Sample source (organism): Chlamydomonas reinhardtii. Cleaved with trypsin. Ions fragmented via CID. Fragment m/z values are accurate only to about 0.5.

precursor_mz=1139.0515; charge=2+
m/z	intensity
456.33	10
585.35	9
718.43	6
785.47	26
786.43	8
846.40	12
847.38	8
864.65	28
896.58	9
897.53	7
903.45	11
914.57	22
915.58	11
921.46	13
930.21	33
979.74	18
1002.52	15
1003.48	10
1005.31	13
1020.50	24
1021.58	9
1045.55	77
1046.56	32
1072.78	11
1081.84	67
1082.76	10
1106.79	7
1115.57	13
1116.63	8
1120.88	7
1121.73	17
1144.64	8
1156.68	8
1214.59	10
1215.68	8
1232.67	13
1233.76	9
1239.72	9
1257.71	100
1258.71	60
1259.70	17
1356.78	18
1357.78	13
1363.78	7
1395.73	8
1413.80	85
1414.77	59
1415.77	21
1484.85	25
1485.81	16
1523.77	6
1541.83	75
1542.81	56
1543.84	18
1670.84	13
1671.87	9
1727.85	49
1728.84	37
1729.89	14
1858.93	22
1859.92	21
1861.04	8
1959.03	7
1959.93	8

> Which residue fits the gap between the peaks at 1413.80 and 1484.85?
The gap comes to 71.05. The residue that fits is alanine (A), residue mass 71.04.

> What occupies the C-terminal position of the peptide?
Lysine, written K.

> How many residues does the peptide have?
Residue count: 22.

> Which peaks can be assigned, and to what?
456.33 is y4; 585.35 is y5; 785.47 is y7; 914.57 is y8; 1045.55 is y9; 1144.64 is y10; 1257.71 is y11; 1356.78 is y12; 1413.80 is y13; 1484.85 is y14; 1541.83 is y15; 1670.84 is y16; 1727.85 is y17; 864.65 is y17^2; 1858.93 is y18; 930.21 is y18^2; 979.74 is y19^2; 1081.84 is y21^2; 921.46 is b10; 1020.50 is b11; 1232.67 is b13; 1363.78 is b14; 1959.03 is b19; 896.58 is y8-H2O; 1239.72 is y11-H2O; 1395.73 is y13-H2O; 1523.77 is y15-H2O; 1072.78 is y21-H2O^2; 718.43 is b7-H2O; 846.40 is b9-H2O; 903.45 is b10-H2O; 1002.52 is b11-H2O; 1115.57 is b12-H2O; 1214.59 is b13-H2O; 786.43 is y7 M+1; 915.58 is y8 M+1; 1003.48 is b11-H2O M+1; 1021.58 is b11 M+1; 1046.56 is y9 M+1; 1116.63 is b12-H2O M+1; 1215.68 is b13-H2O M+1; 1233.76 is b13 M+1; 1258.71 is y11 M+1; 1357.78 is y12 M+1; 1414.77 is y13 M+1; 1485.81 is y14 M+1; 1542.81 is y15 M+1; 1671.87 is y16 M+1; 1728.84 is y17 M+1; 1859.92 is y18 M+1; 1959.93 is b19 M+1

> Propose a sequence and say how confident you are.
DGFVMGEGAGVLVMESLEHATK
Est. probability: 0.99

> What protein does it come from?
3-oxoacyl-[acyl-carrier-protein] synthase (CHLRE_11g467723v5, A0A2K3D7U3), residues 268 to 289.

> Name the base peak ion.
The identity of the m/z 1257.71 peak is y11: the last 11 residues (LVMESLEHATK), charge 1+.